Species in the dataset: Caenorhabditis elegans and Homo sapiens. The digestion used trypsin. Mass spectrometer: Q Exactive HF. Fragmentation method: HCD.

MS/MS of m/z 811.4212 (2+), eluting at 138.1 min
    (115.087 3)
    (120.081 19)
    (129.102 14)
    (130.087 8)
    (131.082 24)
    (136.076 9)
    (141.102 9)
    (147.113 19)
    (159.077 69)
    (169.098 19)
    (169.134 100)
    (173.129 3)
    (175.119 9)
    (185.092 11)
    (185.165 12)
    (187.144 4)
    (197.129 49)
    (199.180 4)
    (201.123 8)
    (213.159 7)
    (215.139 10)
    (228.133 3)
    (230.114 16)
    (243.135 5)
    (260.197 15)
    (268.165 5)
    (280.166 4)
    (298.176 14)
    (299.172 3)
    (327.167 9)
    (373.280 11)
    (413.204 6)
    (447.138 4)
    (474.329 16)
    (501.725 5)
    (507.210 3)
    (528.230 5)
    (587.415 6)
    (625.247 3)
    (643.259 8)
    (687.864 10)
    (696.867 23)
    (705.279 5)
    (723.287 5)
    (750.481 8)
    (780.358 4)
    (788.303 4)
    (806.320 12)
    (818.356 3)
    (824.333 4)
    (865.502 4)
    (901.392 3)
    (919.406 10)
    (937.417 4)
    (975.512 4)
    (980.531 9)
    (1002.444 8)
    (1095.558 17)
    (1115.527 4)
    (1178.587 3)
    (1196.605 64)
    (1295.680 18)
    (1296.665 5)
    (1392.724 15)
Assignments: 129.10 -> y1-H2O, 130.09 -> y1-NH3, 131.08 -> a2, 136.08 -> imm. Y, 141.10 -> int AP-CO, 147.11 -> y1, 159.08 -> b2, 169.10 -> int AP, 169.13 -> int PV-CO, 173.13 -> int VT-CO, 187.14 -> int LT-CO, 197.13 -> int PV, 201.12 -> int VT, 215.14 -> int LT, 230.11 -> b3, 260.20 -> y2, 268.17 -> int APV, 280.17 -> int PVT-H2O, 298.18 -> int PVT, 299.17 -> a4, 327.17 -> b4, 373.28 -> y3, 413.20 -> int PVTD, 447.14 -> int TDDD, 474.33 -> y4, 507.21 -> int DDYL, 528.23 -> int PVTDD, 587.42 -> y5, 643.26 -> int PVTDDD, 687.86 -> y12-H2O++, 696.87 -> y12++, 750.48 -> y6, 865.50 -> y7, 980.53 -> y8, 1095.56 -> y9, 1178.59 -> y10-H2O, 1196.61 -> y10, 1295.68 -> y11, 1392.72 -> y12
Hits:
  SAAPVTDDDYLTLLK - 99%
Molecular formula: C72H116N16O26 | Monoisotopic mass: 1620.8247 Da | Explained intensity: 80% | Bond coverage: 13 of 14 | Protein match: EGF-like domain-containing protein (kola-2, Q21850) | Position in protein: 1853-1867